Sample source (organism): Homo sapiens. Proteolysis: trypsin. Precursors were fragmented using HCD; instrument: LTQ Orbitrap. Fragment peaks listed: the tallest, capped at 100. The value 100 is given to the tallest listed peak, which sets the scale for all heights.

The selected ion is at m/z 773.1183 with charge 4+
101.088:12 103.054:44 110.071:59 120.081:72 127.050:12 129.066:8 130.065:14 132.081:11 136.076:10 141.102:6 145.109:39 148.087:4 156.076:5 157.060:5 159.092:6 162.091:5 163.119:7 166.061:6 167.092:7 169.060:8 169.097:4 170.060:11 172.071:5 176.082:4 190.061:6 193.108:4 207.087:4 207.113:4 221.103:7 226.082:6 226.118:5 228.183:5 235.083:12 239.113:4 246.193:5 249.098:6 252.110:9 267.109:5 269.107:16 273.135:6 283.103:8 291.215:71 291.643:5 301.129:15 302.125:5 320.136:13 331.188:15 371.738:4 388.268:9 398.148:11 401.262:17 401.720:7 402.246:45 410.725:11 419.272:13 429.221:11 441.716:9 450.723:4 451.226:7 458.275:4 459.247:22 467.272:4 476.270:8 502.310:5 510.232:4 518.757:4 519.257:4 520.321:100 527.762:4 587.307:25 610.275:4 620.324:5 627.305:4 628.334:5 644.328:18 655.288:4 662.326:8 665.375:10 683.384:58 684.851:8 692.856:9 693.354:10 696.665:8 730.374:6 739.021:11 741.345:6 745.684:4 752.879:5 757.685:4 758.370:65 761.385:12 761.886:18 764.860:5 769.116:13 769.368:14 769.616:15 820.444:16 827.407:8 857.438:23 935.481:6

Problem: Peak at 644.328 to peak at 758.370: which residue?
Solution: With a residue mass of 114.043, asparagine (N) matches the gap of 114.042.

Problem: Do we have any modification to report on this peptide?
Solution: Yes, it is modified: an iTRAQ 4-plex tag on the N-terminus, carbamidomethylation on C9 and an iTRAQ 4-plex tag on K23.

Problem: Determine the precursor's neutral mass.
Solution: Mass (neutral) 3088.444 Da, computed as (m/z − 1.00728) × 4.

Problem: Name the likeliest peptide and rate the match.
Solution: [+144.1021]-WQQGNVFSC[+57.0215]SVMHEALHNHYTQK[+144.1021] (confidence 0.99)

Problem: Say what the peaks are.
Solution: 291.215 -> y1, 419.272 -> y2, 520.321 -> y3, 683.384 -> y4, 820.444 -> y5, 410.725 -> y5²⁺, 628.334 -> y9²⁺, 692.856 -> y10²⁺, 761.385 -> y11²⁺, 331.188 -> b1, 459.247 -> b2, 587.307 -> b3, 644.328 -> b4, 758.370 -> b5, 857.438 -> b6, 401.262 -> y2-H2O, 402.246 -> y2-NH3, 502.310 -> y3-H2O, 665.375 -> y4-H2O, 401.720 -> y5-H2O²⁺, 527.762 -> y7-NH3²⁺, 752.879 -> y11-NH3²⁺, 627.305 -> b4-NH3, 741.345 -> b5-NH3, 730.374 -> a5, 172.071 -> internal GN, 239.113 -> internal HE-CO, 249.098 -> internal HE-H2O, 252.110 -> internal HN, 267.109 -> internal HE, 269.107 -> internal MH, 273.135 -> internal HY-CO, 301.129 -> internal HY, 398.148 -> internal MHE, 451.226 -> internal HEAL, 110.071 -> imm H, 120.081 -> imm F, 136.076 -> imm Y, 159.092 -> imm W, 145.109 -> tag ion, 693.354 -> y10²⁺ iso1, 761.886 -> y11²⁺ iso1